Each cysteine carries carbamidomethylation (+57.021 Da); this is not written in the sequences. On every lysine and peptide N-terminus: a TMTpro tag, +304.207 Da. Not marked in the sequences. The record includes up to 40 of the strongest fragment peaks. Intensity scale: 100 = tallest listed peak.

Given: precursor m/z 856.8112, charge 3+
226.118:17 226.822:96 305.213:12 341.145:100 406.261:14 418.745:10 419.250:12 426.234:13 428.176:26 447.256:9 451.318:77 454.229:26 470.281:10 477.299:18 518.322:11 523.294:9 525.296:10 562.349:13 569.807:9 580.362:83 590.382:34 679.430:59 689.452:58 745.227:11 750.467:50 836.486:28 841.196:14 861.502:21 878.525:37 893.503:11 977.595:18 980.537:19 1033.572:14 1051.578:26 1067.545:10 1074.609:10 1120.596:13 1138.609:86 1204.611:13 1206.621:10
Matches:
1) TALVM(ox)GSASPQDLVQAVEK, 99%
Modifications: oxidation on M5 | Calculated monoisotopic mass: 2567.4126 Da | Error: -0.3 ppm | Share of listed intensity explained: 78% | Backbone bonds with an ion: 15 of 18 | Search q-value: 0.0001 | Observed mass: 2567.412 Da | Residues whose order the peaks leave open: P10-L13
Annotation:
226.118 17 int. PQ
226.822 96 unknown
305.213 12 tag ion
341.145 100 int. PQD
406.261 14 b1
418.745 10 unknown
419.250 12 unknown
426.234 13 unknown
428.176 26 int. SPQD
447.256 9 unknown
451.318 77 y1
454.229 26 int. PQDL
470.281 10 unknown
477.299 18 b2
518.322 11 unknown
523.294 9 unknown
525.296 10 unknown
562.349 13 y2-H2O
569.807 9 unknown
580.362 83 y2
590.382 34 b3
679.430 59 y3
689.452 58 b4
745.227 11 unknown
750.467 50 y4
836.486 28 b5
841.196 14 unknown
861.502 21 y5-NH3
878.525 37 y5
893.503 11 b6
977.595 18 y6
980.537 19 b7
1033.572 14 b8-H2O
1051.578 26 b8
1067.545 10 unknown
1074.609 10 b9-CH4SO
1120.596 13 b9-H2O
1138.609 86 b9
1204.611 13 unknown
1206.621 10 unknown

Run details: Digestion protease: trypsin. The mass spectrometer used for acquisition was Orbitrap Fusion Lumos.